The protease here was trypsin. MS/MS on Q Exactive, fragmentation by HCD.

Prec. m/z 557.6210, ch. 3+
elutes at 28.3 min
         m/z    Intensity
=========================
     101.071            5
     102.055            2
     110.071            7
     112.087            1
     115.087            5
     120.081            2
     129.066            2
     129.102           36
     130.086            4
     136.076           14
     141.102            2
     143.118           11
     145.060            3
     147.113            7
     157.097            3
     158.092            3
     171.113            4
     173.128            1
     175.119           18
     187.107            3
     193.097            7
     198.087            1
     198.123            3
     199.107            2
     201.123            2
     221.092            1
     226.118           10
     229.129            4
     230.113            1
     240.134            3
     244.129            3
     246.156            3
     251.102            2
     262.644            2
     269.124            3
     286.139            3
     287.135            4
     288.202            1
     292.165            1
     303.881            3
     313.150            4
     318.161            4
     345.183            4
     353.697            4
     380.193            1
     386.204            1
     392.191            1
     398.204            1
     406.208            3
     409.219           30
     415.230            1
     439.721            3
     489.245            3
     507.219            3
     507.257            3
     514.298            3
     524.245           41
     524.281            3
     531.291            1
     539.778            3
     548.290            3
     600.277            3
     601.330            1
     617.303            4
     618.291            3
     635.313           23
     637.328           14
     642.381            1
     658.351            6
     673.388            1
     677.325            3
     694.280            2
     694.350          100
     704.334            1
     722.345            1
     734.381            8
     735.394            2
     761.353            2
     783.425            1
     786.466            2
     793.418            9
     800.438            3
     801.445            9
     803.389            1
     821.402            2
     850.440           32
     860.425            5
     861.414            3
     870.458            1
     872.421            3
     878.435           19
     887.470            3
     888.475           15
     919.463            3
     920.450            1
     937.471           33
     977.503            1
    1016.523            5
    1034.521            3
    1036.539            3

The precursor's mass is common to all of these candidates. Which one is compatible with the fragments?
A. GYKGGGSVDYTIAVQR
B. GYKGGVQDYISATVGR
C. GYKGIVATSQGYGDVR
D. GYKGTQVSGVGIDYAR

Answer D: GYKGTQVSGVGIDYAR. The b and y ions that match come to 4 for A, 3 for B, 3 for C and 20 for D.

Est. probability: 99%
Peaks accounted for: 175.119 (y1), 246.156 (y2), 409.219 (y3), 524.245 (y4), 637.328 (y5), 694.350 (y6), 793.418 (y7), 850.440 (y8), 937.471 (y9), 1036.539 (y10), 221.092 (b2), 406.208 (b4), 507.257 (b5), 635.313 (b6), 318.161 (b6²⁺), 734.381 (b7), 878.435 (b9), 439.721 (b9²⁺), 977.503 (b10), 1034.521 (b11), 158.092 (y1-NH3), 229.129 (y2-NH3), 392.191 (y3-NH3), 507.219 (y4-NH3), 677.325 (y6-NH3), 919.463 (y9-H2O), 920.450 (y9-NH3), 489.245 (b5-H2O), 617.303 (b6-H2O), 618.291 (b6-NH3), 860.425 (b9-H2O), 861.414 (b9-NH3), 1016.523 (b11-H2O), 193.097 (a2), 129.102 (GV-CO internal), 143.118 (GI-CO internal), 145.060 (SG internal), 157.097 (GV internal), 171.113 (GI internal), 187.107 (VS internal), 226.118 (VSG-H2O internal), 230.113 (TQ internal), 244.129 (VSG internal), 269.124 (GTQ-H2O internal), 286.139 (GID internal), 287.135 (GTQ internal), 292.165 (YK internal), 386.204 (GTQV internal), 415.230 (KGTQ internal), 101.071 (immonium Q), 112.087 (immonium R-NH3), 136.076 (immonium Y)